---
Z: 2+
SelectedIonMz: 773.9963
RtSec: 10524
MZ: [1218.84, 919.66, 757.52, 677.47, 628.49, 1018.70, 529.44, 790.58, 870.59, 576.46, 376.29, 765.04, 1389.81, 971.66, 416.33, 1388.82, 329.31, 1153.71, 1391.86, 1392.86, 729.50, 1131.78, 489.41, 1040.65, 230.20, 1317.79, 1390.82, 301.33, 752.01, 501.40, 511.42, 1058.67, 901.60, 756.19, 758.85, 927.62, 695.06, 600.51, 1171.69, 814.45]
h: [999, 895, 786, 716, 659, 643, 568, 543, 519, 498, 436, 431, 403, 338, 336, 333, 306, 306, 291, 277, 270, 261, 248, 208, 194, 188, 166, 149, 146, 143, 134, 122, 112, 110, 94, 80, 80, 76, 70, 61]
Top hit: (+229.16)-VSLVELTSLK(+229.16), probability 99%
Formula: C65[13C]8H129N13[15N]2O20; Monoisotopic mass: 1545.9747 Da; Mass error: +2.1 ppm; Intensity explained: 82%; Cleavages seen: 9 of 9; Protein: Adenine phosphoribosyltransferase (APRT, P07741); Residues: 154-163; Protein's organism: Homo sapiens; Neutral mass: 1545.978 Da; Peptide ends: one end was not made by the enzyme
Assigned peaks: 376.29 y1+, 489.41 y2+, 576.46 y3+, 677.47 y4+, 790.58 y5+, 919.66 y6+, 1018.70 y7+, 1131.78 y8+, 1218.84 y9+, 329.31 b1+, 416.33 b2+, 529.44 b3+, 628.49 b4+, 757.52 b5+, 870.59 b6+, 971.66 b7+, 1058.67 b8+, 1171.69 b9+, 901.60 y6-H2O+, 511.42 b3-H2O+, 1040.65 b8-H2O+, 1153.71 b9-H2O+, 301.33 a1+, 501.40 a3+, 600.51 a4+, 729.50 a5+, 765.04 precursor-H2O++

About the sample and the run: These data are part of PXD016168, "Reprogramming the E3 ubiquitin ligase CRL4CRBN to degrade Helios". The sample is from Homo sapiens. Sample details: run type: fraction series; strain: Jurkat; material: cells; health: T-cell acute lymphoblastic leukemia cell line; time: 4 hours; tmt channels: vehicle (DMSO) x3, ALV1 1 µM, ALV2 1 µM; fraction: 3. Protein cleavage by trypsin. MS/MS on Orbitrap Fusion Lumos, fragmentation by CID. Fragment tolerance: 0.5 m/z.